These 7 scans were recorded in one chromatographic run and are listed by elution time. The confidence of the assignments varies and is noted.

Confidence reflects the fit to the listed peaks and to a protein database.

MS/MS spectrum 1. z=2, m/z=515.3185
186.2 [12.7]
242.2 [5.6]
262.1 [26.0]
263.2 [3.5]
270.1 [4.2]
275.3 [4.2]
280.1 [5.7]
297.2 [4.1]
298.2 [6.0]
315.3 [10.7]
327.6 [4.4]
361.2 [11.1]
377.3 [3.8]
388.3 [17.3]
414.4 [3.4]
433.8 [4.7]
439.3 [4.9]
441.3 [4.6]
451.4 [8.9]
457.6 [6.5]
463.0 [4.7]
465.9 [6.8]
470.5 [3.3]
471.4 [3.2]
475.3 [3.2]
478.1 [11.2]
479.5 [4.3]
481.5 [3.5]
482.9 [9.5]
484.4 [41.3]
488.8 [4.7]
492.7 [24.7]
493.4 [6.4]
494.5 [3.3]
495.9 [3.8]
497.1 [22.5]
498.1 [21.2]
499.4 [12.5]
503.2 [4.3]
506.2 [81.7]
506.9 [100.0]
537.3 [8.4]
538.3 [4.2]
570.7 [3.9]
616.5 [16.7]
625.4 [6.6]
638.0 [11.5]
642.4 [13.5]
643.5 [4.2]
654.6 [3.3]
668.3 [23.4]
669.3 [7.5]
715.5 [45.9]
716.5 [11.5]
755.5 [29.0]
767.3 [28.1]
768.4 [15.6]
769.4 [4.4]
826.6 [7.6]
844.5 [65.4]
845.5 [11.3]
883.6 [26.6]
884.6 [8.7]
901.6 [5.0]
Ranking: {"[+57.0215]-KEVVELKK": 0.50, "K[+57.0215]EVVELKK": 0.25}
Labelled peaks, assuming the first:
186.2 b1
275.3 y2
297.2 b2-H2O
298.2 b2-NH3
315.3 b2
388.3 y3
499.4 y4-H2O
506.2 parent-H2O++
616.5 y5
625.4 b5-NH3
642.4 b5
643.5 b5 M+1
715.5 y6
716.5 y6 M+1
755.5 b6
826.6 y7-H2O
844.5 y7
845.5 y7 M+1
883.6 b7
884.6 b7 M+1

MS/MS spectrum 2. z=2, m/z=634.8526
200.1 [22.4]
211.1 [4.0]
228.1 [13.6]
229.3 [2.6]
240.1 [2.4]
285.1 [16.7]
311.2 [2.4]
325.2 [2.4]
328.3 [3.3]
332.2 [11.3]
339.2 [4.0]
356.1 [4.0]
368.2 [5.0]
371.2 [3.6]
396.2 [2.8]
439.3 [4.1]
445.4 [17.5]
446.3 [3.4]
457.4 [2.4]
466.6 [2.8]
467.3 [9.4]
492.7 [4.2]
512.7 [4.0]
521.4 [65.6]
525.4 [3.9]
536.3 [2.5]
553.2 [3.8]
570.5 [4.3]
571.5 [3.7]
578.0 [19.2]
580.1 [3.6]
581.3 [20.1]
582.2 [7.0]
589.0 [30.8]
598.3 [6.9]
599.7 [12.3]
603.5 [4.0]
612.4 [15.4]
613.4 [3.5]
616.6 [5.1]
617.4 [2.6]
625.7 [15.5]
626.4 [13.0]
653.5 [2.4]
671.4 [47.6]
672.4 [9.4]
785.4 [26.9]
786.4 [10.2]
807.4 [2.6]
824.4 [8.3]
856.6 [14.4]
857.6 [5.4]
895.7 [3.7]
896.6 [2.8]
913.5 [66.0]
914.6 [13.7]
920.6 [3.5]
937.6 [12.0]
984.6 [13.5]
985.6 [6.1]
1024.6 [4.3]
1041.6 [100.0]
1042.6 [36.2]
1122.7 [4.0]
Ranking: {"[+57.0215]-GLGAGANPEIGKK": 0.40}
Labelled peaks:
200.1 a2
228.1 b2
285.1 b3
328.3 a4
332.2 y3
356.1 b4
445.4 y4
446.3 y4 M+1
457.4 y9++
521.4 y11++
578.0 y12++
581.3 b7-NH3
582.2 b7-NH3 M+1
598.3 b7
625.7 parent-H2O++
653.5 y6-H2O
671.4 y6
672.4 y6 M+1
785.4 y7
786.4 y7 M+1
807.4 b9-NH3
824.4 b9
856.6 y8
857.6 y8 M+1
913.5 y9
914.6 y9 M+1
937.6 b10
984.6 y10
985.6 y10 M+1
1024.6 y11-NH3
1041.6 y11
1042.6 y11 M+1
1122.7 b12

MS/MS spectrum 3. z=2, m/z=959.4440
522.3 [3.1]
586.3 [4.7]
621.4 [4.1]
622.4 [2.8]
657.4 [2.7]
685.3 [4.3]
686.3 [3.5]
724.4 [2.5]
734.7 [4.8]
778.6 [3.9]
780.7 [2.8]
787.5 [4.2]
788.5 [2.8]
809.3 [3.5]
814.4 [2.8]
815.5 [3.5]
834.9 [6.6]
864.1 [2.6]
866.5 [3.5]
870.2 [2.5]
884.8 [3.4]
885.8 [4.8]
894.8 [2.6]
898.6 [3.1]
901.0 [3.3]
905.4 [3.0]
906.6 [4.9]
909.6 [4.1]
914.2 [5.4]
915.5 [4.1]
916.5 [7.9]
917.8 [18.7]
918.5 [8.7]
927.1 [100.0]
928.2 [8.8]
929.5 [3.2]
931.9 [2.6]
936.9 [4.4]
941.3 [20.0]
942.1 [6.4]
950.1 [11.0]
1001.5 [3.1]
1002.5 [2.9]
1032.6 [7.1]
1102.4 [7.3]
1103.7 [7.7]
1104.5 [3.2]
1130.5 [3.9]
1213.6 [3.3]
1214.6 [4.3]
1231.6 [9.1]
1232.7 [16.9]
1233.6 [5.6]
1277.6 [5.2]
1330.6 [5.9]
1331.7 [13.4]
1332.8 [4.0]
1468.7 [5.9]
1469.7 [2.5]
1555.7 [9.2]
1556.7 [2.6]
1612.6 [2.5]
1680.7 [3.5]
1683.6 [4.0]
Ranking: {"M[+15.9949]TLSHVEADEFSTFASK selected as M+2": 0.99}
PTMs: oxidation on M1 | Calculated monoisotopic mass: 1914.8669 Da | From protein: Uncharacterized protein (NWMN_0534, A0A0H3KB62) | Organism: Staphylococcus aureus
Labelled peaks:
586.3 b5
657.4 a6
685.3 b6
787.5 y7
814.4 b7
898.6 y8-H2O
916.5 y8
1213.6 y11-H2O
1214.6 y11-NH3
1231.6 y11
1330.6 y12

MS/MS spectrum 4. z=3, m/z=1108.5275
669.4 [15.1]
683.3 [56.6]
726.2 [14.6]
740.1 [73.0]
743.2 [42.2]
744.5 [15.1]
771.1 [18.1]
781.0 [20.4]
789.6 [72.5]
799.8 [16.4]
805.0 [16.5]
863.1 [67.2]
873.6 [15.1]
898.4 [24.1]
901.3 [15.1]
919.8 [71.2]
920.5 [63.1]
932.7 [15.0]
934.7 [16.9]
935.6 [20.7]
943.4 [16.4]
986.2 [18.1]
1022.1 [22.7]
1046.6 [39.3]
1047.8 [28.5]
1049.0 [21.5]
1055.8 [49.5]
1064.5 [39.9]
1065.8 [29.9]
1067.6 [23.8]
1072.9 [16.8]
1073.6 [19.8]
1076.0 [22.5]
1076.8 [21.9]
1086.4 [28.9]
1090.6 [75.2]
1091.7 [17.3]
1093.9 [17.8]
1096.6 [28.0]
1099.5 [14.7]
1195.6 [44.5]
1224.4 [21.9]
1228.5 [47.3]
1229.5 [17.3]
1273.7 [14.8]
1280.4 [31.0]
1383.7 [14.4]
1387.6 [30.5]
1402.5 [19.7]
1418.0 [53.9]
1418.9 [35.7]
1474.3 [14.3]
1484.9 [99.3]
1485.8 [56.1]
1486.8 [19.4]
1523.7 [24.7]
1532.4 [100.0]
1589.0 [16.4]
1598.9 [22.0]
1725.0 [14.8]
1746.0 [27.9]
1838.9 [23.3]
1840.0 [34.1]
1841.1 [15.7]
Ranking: {"RIC[+57.0215]ESC[+57.0215]GTTYHLVFNPPKVEGIC[+57.0215]DIDGGK selected as M+1": 0.85, "RIC[+57.0215]ESC[+57.0215]GTTYHLVFN[+0.9840]PPKVEGIC[+57.0215]DIDGGK": 0.10}
PTMs: carbamidomethylation on C3, carbamidomethylation on C6 and carbamidomethylation on C23 | Calculated monoisotopic mass: 3321.5581 Da | From protein: Adenylate kinase (adk, P65201) | Organism: Staphylococcus aureus
Labelled peaks, assuming the first:
683.3 b11++
740.1 b12++
743.2 y14++
789.6 b13++
799.8 y15++
863.1 b14++ or b7
873.6 y16++
919.8 b15++
1228.5 b10
1229.5 b10 M+1
1280.4 b22++
1387.6 y13
1418.0 b24++
1474.3 b25++
1484.9 y14
1485.8 y14 M+1
1589.0 b28++
1598.9 y15
1838.9 b15

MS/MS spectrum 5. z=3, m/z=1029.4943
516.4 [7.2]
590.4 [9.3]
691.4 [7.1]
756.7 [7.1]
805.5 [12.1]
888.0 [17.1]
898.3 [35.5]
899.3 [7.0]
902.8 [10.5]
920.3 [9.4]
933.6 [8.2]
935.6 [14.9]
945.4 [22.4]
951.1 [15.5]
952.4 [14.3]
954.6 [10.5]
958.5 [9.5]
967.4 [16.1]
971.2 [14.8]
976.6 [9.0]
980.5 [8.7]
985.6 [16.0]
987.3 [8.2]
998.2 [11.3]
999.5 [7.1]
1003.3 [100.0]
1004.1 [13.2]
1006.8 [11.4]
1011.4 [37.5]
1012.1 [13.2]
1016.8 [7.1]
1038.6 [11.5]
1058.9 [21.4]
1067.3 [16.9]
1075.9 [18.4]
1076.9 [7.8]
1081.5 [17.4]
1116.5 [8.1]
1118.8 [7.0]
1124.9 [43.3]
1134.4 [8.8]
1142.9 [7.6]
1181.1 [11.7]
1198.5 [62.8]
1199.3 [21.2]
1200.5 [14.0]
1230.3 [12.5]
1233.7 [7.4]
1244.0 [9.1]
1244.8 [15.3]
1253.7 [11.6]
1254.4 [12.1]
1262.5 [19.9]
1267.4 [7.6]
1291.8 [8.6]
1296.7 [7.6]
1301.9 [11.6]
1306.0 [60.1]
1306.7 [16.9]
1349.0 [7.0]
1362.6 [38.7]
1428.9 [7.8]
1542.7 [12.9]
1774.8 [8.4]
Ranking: {"AYQISQFDQPIGEN[+0.9840]GYIDIEVDGETKR": 0.98}
PTMs: deamidation on N14 | Calculated monoisotopic mass: 3085.4516 Da | From protein: Aspartyl/glutamyl-tRNA(Asn/Gln) amidotransferase subunit B (gatB, A6QIC7) | Organism: Staphylococcus aureus
Labelled peaks:
516.4 y4-NH3
590.4 y5
691.4 b6
805.5 y14++
898.3 y16++
933.6 y8
1003.3 y18++
1012.1 b18-H2O++
1081.5 b9
1124.9 y20++
1198.5 y21++
1253.7 y22-H2O++
1262.5 y22++
1291.8 b11
1306.0 y23++
1362.6 y24++

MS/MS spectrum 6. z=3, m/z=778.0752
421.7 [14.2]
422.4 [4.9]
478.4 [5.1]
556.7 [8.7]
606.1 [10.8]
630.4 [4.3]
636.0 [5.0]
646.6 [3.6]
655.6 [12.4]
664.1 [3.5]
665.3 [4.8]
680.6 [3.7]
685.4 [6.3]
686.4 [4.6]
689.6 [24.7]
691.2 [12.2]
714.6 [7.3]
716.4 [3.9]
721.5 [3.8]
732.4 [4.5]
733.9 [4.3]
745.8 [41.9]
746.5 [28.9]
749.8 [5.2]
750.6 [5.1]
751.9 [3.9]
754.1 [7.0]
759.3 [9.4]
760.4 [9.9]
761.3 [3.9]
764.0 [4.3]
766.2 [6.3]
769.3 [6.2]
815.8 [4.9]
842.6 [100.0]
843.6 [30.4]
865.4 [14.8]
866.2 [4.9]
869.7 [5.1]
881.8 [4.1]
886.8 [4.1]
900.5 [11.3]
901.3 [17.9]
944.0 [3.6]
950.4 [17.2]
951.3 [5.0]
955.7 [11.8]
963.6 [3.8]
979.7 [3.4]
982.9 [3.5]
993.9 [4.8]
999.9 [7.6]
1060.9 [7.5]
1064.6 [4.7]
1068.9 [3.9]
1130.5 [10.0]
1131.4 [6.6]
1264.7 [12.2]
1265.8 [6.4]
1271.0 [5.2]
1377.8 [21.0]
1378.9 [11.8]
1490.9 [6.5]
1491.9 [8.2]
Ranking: {"IGMTQVFGEN[+0.9840]GELIPVTVVEAK": 0.85}
PTMs: deamidation on N10 | Calculated monoisotopic mass: 2331.2032 Da | From protein: Large ribosomal subunit protein uL3 (rplC, A6QJ92) | Organism: Staphylococcus aureus
Labelled peaks:
478.4 y9++
630.4 b6
646.6 y6
680.6 b13-H2O++
689.6 b13++
745.8 b14++
760.4 b7-NH3
761.3 b7-NH3 M+1
842.6 y8
843.6 y8 M+1
955.7 y9
963.6 b9
1068.9 y10
1264.7 b12
1265.8 b12 M+1
1377.8 b13
1378.9 b13 M+1
1490.9 b14

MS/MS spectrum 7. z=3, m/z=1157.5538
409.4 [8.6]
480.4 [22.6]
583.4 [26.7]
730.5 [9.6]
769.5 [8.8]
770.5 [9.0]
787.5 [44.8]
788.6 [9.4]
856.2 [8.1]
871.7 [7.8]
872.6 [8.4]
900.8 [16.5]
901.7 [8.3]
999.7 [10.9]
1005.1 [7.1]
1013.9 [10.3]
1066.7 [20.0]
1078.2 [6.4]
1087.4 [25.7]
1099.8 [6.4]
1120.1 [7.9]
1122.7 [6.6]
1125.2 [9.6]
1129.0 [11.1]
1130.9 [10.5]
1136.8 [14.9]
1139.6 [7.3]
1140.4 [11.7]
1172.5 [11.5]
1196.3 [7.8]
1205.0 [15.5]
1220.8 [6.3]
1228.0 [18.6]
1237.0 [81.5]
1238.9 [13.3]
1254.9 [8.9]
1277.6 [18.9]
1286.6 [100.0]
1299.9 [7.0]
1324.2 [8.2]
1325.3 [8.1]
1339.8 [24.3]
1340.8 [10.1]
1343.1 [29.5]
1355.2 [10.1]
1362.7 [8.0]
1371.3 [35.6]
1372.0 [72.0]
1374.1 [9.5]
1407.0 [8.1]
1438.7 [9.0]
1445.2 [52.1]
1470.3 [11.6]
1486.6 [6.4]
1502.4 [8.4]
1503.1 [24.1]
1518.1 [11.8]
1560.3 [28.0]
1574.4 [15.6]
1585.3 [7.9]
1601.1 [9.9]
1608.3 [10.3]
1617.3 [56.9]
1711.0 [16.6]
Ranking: {"[+26.0157]-VLNDDFGLVEGLM[+15.9949]TTIHAYTGDQNTQDAPHR": 0.85}
PTMs: an acetaldehyde adduct on the N-terminus and oxidation on M13 | Calculated monoisotopic mass: 3469.6208 Da
Labelled peaks:
409.4 y3
480.4 y4
583.4 b5
730.5 b6
769.5 b7-H2O
770.5 b7-NH3
787.5 b7
788.6 b7 M+1
856.2 y15++
900.8 b8
901.7 b8 M+1
999.7 b9
1013.9 y18++
1066.7 y9
1078.2 y19-H2O++
1087.4 y19++
1099.8 b30+++
1136.8 b21-H2O++
1172.5 y21++
1220.8 y11-H2O
1237.0 y22++
1324.2 b24++
1339.8 y12
1340.8 y12 M+1
1371.3 y25++
1438.7 b26++
1502.4 y27++
1711.0 y15

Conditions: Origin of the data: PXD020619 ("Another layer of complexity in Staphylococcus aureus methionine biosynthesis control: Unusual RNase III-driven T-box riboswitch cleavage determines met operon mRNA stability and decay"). organism=Staphylococcus aureus subsp. aureus str. Newman. Recorded for this sample: strain: Newman; material: cells; medium: chemically defined medium without methionine; treatment: methionine addition after methionine deprivation; dose: 10 mM methionine; time: 60 min after methionine addition; method: Orbitrap Elite, label-free. For digestion, trypsin was used. Ion dissociation was performed by CID. Low-resolution MS/MS; allow 0.5 m/z on fragment masses.